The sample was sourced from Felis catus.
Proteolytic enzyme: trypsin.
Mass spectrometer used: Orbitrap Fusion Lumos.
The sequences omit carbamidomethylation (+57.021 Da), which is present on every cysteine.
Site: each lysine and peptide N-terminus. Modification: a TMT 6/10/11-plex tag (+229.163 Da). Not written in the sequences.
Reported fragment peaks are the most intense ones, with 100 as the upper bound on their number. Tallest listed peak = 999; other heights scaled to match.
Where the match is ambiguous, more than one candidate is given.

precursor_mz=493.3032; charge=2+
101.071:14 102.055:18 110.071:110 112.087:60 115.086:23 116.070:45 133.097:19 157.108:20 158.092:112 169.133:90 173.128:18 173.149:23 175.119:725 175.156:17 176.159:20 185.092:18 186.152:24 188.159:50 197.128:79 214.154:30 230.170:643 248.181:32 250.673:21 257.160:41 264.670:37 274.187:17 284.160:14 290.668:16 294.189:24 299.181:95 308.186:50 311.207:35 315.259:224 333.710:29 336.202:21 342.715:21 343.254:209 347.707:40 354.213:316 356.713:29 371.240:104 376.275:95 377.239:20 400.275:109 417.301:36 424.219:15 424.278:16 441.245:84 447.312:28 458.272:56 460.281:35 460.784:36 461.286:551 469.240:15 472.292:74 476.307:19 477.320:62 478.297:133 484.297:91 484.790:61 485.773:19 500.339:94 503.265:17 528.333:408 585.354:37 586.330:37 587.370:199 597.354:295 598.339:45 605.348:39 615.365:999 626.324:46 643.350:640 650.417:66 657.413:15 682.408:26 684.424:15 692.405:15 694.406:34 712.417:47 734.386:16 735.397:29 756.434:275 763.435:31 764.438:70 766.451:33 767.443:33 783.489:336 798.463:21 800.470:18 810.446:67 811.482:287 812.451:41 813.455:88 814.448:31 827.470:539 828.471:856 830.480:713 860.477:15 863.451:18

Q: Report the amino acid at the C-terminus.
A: R = arginine.

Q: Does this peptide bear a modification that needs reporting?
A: No, none.

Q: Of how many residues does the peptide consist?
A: A total of 7 residues.

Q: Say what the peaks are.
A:
ion	m/z
imm Q	101.071
imm R-NH3	112.087
y1-H2O+	157.108
y1-NH3+	158.092
internal PV-CO	169.133
y1+	175.119
internal SP	185.092
internal PV	197.128
intact tag	230.170
y2-NH3+	257.160
y2+	274.187
internal SPV	284.160
a1+	315.259
b1+	343.254
y3-NH3+	354.213
y3+	371.240
b2+	400.275
y4-NH3+	441.245
y4+	458.272
precursor-H2O++	484.297
precursor-NH3++	484.790
a3+	500.339
b3+	528.333
y5+	586.330
a4+	587.370
b4-H2O+	597.354
b4-NH3+	598.339
b4+	615.365
y6-NH3+	626.324
y6+	643.350
a5+	684.424
b5-H2O+	694.406
b5+	712.417
a6+	783.489
b6+	811.482

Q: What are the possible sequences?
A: IGQSPVR (confidence 99%)

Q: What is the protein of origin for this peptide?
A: Crystallin lambda 1 (CRYL1, A0ABI7YSK2), residues 179 to 185.

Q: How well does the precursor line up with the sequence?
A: Referenced to the computed m/z of 493.3032, the error is -0.1 ppm.

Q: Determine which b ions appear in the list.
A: b1, b2, b3, b4, b5 and b6.